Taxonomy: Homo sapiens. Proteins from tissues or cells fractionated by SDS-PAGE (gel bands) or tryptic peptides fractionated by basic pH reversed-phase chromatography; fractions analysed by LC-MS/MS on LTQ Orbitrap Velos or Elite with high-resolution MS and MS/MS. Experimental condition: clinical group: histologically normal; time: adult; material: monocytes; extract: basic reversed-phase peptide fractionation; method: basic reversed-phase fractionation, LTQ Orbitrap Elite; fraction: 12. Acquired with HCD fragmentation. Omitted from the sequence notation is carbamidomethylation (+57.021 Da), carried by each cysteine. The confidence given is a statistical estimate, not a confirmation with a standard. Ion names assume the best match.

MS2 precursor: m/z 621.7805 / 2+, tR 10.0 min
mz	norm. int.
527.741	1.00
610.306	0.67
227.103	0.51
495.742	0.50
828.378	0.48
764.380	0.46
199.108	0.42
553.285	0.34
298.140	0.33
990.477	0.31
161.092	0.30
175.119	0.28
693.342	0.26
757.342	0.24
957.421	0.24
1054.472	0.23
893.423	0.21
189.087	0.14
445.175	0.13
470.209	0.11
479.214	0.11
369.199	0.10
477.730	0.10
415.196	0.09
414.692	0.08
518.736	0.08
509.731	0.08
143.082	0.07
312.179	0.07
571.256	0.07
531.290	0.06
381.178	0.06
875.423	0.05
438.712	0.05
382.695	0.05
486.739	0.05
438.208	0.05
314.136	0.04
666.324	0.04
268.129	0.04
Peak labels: 175.119: y_1 +R, 312.179: y_2 +H, 369.199: y_3 +G, 553.285: y_5 +PS, 610.306: y_6 +G, 757.342: y_7 +M[Oxidation], 828.378: y_8 +A, 414.692: y_8^2+, 957.421: y_9 +E, 479.214: y_9^2+, 1054.472: y_10 +P, 527.741: y_10^2+, 571.256: y_11^2+ +S, 189.087: b_2 +TS, 693.342: y_7-CH4SO, 764.380: y_8-CH4SO, 382.695: y_8-CH4SO^2+, 893.423: y_9-CH4SO, 470.209: y_9-H2O^2+, 990.477: y_10-CH4SO, 495.742: y_10-CH4SO^2+, 518.736: y_10-H2O^2+, 268.129: b_3-H2O, 161.092: a_2, 199.108: internal-PE-CO, 227.103: internal-PE, 298.140: internal-PEA, 314.136: internal-SPE, 445.175: internal-PEAM[Oxidation]
Matches:
- TSPEAM[Oxidation]GPSGHR (0.99)
Chemical formula: C49H79N17O19S; Theoretical neutral mass: 1241.5459 Da; Precursor error: +0.5 ppm; Matched intensity: 92%; Order not shown by the fragments: P8-S9